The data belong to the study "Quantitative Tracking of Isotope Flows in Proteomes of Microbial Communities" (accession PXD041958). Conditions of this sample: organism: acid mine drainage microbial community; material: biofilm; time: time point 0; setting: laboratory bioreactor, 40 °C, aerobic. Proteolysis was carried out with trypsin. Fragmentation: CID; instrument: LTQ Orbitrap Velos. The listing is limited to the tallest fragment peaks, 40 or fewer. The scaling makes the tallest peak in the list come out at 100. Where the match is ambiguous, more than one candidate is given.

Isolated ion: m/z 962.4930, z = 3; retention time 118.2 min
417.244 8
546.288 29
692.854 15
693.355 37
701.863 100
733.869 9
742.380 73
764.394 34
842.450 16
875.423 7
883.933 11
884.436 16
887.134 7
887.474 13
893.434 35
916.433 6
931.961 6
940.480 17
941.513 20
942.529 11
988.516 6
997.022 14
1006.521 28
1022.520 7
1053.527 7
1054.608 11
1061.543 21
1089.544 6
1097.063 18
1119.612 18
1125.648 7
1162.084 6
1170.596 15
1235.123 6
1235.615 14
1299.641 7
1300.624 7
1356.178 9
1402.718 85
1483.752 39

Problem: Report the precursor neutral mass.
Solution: Evaluating 3 × (m/z − 1.00728) gives 2884.457 Da.

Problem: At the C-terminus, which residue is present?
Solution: R (arginine).

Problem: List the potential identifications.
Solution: FDRGPVAVVLADNEPGELLEAFEELR (0.99)

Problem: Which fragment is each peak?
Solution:
mz,ion
417.244,y3
546.288,y4
692.854,y12-H2O²⁺
693.355,y5
701.863,y12²⁺
733.869,b14-NH3²⁺
742.380,b14²⁺
764.394,y6
842.450,b8
875.423,y7-H2O
883.933,b17²⁺
884.436,b17²⁺ 13C
893.434,y7
916.433,y16²⁺
931.961,b18-NH3²⁺
940.480,b18²⁺
941.513,b9
988.516,y8-H2O
997.022,b19²⁺
1006.521,y8
1022.520,y18²⁺
1054.608,b10
1061.543,b20²⁺
1097.063,b21²⁺
1119.612,y9
1125.648,b11
1162.084,b22-NH3²⁺
1170.596,b22²⁺
1235.123,b23²⁺
1235.615,b23²⁺ 13C
1299.641,b24²⁺
1356.178,b25²⁺
1402.718,y12
1483.752,b14